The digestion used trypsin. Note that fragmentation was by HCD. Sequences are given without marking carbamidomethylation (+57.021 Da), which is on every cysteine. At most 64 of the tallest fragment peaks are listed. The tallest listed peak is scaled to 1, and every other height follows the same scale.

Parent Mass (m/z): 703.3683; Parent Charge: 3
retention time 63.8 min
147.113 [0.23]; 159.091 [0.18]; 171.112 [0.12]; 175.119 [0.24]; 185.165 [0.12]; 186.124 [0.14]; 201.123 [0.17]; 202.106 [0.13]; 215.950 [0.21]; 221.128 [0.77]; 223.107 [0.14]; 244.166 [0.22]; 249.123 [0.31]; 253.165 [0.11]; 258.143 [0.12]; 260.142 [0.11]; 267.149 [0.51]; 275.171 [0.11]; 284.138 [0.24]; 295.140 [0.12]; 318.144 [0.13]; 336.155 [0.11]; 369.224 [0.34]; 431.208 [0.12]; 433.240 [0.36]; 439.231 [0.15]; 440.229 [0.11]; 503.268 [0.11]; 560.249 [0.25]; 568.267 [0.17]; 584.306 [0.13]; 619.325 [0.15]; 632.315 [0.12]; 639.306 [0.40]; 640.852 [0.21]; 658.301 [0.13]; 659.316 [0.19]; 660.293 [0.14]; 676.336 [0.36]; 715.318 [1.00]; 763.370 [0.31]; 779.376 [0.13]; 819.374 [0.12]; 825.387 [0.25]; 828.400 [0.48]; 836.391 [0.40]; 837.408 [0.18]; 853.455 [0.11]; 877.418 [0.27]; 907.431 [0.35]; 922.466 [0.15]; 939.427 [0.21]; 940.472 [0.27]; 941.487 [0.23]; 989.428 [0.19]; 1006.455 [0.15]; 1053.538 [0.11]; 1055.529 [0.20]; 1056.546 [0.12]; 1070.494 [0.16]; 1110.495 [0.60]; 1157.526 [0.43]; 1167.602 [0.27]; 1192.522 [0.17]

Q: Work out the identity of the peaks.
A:
y1+ +R: 175.119
y3+ +PP: 369.224
y5+ +CE: 658.301
y6+ +G: 715.318
y7+ +L: 828.400
y8+ +L: 941.487
y9+ +N: 1055.529
b8+: 853.455
b9+ +S: 940.472
b11+ +LN: 1167.602
b11++: 584.306
b12++ +L: 640.852
y11-H2O++: 619.325
b2-NH3+: 253.165
b9-H2O+: 922.466
int GSL: 258.143

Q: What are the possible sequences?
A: IRPLNSDGSLNLLGCEPPR
Probability: 99%
Likely co-fragmented peptide: FFGNNWAETYR, 2+, precursor 702.82. Ions: y3+ 439.231, y5+ 639.306, y6+ 825.387, y7+ 939.427, y9+ 1110.495